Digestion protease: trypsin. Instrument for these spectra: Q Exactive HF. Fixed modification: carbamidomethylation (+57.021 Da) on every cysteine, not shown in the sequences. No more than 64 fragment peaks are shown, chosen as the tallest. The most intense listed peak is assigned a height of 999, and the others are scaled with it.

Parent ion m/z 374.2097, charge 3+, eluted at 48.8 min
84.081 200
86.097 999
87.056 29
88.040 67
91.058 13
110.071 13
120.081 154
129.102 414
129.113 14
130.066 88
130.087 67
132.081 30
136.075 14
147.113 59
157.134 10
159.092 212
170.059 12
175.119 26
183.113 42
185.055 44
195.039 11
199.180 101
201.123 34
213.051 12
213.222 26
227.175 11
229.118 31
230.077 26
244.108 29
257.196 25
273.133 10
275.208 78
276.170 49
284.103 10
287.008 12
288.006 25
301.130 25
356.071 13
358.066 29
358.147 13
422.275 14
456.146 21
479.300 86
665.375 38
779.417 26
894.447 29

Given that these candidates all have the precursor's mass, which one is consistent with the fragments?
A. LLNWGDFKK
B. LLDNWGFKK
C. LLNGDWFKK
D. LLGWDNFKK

Answer: B

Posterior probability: 99%
Identified fragments:
84.081  imm. K-NH3
86.097  imm. L/I
87.056  imm. N
88.040  imm. D
120.081  imm. F
129.102  y1-H2O
130.087  y1-NH3
147.113  y1
159.092  imm. W
199.180  a2
201.123  internal LD-CO
227.175  b2
229.118  internal LD
230.077  internal DN
244.108  internal WG
257.196  y2-H2O
273.133  internal NW-CO
275.208  y2
276.170  internal FK
301.130  internal NW
422.275  y3
479.300  y4
665.375  y5
779.417  y6
894.447  y7